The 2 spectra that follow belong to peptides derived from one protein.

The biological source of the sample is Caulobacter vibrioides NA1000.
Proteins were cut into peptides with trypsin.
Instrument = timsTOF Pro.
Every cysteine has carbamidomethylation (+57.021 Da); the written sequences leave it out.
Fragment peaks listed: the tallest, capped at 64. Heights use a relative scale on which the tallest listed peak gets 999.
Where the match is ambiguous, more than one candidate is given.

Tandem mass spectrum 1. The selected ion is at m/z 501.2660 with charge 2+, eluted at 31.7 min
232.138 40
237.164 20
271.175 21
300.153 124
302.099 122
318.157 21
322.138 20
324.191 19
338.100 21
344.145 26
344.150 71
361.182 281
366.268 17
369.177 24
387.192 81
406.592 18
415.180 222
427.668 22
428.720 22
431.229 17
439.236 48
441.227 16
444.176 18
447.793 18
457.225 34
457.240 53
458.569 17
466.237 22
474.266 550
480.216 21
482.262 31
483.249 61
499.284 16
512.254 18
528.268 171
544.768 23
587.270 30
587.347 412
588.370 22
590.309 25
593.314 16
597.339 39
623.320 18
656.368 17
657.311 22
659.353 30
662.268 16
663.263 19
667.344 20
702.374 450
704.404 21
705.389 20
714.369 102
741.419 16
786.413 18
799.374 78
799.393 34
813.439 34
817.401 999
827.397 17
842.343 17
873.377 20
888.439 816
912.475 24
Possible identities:
  LADDLLEGR (99%)
Labelled peaks:
232.138 40 <y2>
237.164 20 <unknown>
271.175 21 <unknown>
300.153 124 <b3>
302.099 122 <int. ADD>
318.157 21 <unknown>
322.138 20 <unknown>
324.191 19 <unknown>
338.100 21 <unknown>
344.145 26 <int. DDL>
344.150 71 <y3-NH3>
361.182 281 <y3>
366.268 17 <unknown>
369.177 24 <unknown>
387.192 81 <unknown>
406.592 18 <unknown>
415.180 222 <b4>
427.668 22 <unknown>
428.720 22 <unknown>
431.229 17 <unknown>
439.236 48 <unknown>
441.227 16 <unknown>
444.176 18 <unknown>
447.793 18 <unknown>
457.225 34 <int. DDLL>
457.240 53 <y4-NH3>
458.569 17 <unknown>
466.237 22 <unknown>
474.266 550 <y4>
480.216 21 <unknown>
482.262 31 <unknown>
483.249 61 <unknown>
499.284 16 <unknown>
512.254 18 <unknown>
528.268 171 <b5>
544.768 23 <unknown>
587.270 30 <unknown>
587.347 412 <y5>
588.370 22 <unknown>
590.309 25 <unknown>
593.314 16 <unknown>
597.339 39 <unknown>
623.320 18 <unknown>
656.368 17 <unknown>
657.311 22 <unknown>
659.353 30 <unknown>
662.268 16 <unknown>
663.263 19 <unknown>
667.344 20 <unknown>
702.374 450 <y6>
704.404 21 <unknown>
705.389 20 <unknown>
714.369 102 <unknown>
741.419 16 <unknown>
786.413 18 <unknown>
799.374 78 <unknown>
799.393 34 <y7-H2O>
813.439 34 <unknown>
817.401 999 <y7>
827.397 17 <unknown>
842.343 17 <unknown>
873.377 20 <unknown>
888.439 816 <y8>
912.475 24 <unknown>

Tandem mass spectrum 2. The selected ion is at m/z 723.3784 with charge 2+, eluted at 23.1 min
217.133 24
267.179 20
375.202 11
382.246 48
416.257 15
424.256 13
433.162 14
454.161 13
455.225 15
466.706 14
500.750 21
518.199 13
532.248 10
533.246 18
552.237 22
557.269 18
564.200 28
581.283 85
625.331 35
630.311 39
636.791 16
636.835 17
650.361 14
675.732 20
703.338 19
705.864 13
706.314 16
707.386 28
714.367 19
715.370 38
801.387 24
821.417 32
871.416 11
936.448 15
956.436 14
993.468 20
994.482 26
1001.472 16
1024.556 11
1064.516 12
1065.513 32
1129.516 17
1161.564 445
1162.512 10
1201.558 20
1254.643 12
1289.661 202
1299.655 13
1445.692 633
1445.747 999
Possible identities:
  GVKPAGDNGSFLQR (99%)
Labelled peaks:
217.133 24 <unknown>
267.179 20 <b3-H2O>
375.202 11 <unknown>
382.246 48 <b4>
416.257 15 <y3>
424.256 13 <unknown>
433.162 14 <unknown>
454.161 13 <unknown>
455.225 15 <unknown>
466.706 14 <unknown>
500.750 21 <unknown>
518.199 13 <unknown>
532.248 10 <unknown>
533.246 18 <unknown>
552.237 22 <unknown>
557.269 18 <unknown>
564.200 28 <unknown>
581.283 85 <y11(2+)>
625.331 35 <b7>
630.311 39 <unknown>
636.791 16 <unknown>
636.835 17 <unknown>
650.361 14 <y5>
675.732 20 <unknown>
703.338 19 <unknown>
705.864 13 <unknown>
706.314 16 <unknown>
707.386 28 <y6>
714.367 19 <precursor-H2O(2+)>
715.370 38 <unknown>
801.387 24 <unknown>
821.417 32 <y7>
871.416 11 <unknown>
936.448 15 <y8>
956.436 14 <unknown>
993.468 20 <y9>
994.482 26 <unknown>
1001.472 16 <unknown>
1024.556 11 <unknown>
1064.516 12 <y10>
1065.513 32 <unknown>
1129.516 17 <unknown>
1161.564 445 <y11>
1162.512 10 <unknown>
1201.558 20 <unknown>
1254.643 12 <unknown>
1289.661 202 <y12>
1299.655 13 <unknown>
1445.692 633 <unknown>
1445.747 999 <precursor>

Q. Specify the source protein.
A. Aminopeptidase (CCNA_02933, A0A0H3CBT6).

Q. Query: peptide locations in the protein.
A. LADDLLEGR (63-71), GVKPAGDNGSFLQR (93-106).

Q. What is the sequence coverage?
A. The peptides cover 23 of the 571 residues, i.e. 4%.